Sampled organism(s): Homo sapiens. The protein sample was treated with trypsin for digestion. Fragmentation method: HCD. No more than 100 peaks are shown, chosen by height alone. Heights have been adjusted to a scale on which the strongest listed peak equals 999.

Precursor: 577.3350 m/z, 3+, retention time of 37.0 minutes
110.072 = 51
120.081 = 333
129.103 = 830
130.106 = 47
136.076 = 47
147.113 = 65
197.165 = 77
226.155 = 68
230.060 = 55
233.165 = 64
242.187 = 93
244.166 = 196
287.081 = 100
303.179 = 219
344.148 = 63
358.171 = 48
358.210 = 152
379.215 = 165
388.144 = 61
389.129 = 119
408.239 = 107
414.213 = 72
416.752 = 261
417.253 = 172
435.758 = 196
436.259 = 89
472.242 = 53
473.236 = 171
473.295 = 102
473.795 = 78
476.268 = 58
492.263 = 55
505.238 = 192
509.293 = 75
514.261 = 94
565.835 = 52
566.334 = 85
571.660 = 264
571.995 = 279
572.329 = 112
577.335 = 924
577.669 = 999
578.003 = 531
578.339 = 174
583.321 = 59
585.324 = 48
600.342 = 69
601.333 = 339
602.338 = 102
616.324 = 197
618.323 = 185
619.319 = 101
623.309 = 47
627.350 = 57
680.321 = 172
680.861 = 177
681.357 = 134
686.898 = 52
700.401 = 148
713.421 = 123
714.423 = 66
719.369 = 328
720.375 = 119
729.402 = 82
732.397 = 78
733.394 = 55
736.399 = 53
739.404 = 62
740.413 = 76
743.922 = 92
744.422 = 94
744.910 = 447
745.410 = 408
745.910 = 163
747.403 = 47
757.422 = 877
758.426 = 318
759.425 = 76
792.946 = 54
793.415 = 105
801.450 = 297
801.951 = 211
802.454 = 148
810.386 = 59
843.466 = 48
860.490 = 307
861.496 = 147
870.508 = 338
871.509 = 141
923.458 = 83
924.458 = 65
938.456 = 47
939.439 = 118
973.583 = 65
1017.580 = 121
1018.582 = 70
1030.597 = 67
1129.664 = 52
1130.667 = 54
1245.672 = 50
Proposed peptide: KLKDDLFLGVKDNPK [almost certain, 99%]
Molecular formula: C79H132N20O23
Theoretical neutral mass: 1728.9774 Da
Order not shown by the fragments: none
Assignments: immonium F 120.081, y1-18 129.103, y1-18 isotope 130.106, y1 147.113, y2-18 226.155, b2 242.187, y2 244.166, DDL internal 344.148, KDN internal 358.171, y3 358.210, y7^2+ 379.215, FLGV internal 417.253, y8^2+ 435.758, y8^2+ isotope 436.259, LKDD internal 472.242, y4 473.236, y9^2+ 509.293, y10^2+ 565.835, precursor-17^3+ 571.660, precursor-17^3+ isotope 571.995, precursor-17^3+ 2nd isotope 572.329, precursor^3+ 577.335, precursor^3+ isotope 577.669, precursor^3+ 2nd isotope 578.003, precursor^3+ 3rd isotope 578.339, y5-18 583.321, b5 600.342, y5 601.333, y5 isotope 602.338, y12^2+ 680.861, y12^2+ isotope 681.357, b12^2+ 686.898, y6 700.401, b6 713.421, b6 isotope 714.423, y13-17^2+ 736.399, b13^2+ 743.922, b13^2+ isotope 744.422, y13^2+ 744.910, y13^2+ isotope 745.410, y13^2+ 2nd isotope 745.910, y7 757.422, y7 isotope 758.426, y7 2nd isotope 759.425, y14^2+ 801.450, y14^2+ isotope 801.951, y14^2+ 2nd isotope 802.454, b7-17 843.466, b7 860.490, b7 isotope 861.496, y8 870.508, y8 isotope 871.509, b8 973.583, y9 1017.580, y9 isotope 1018.582, b9 1030.597, b10 1129.664, y10 1130.667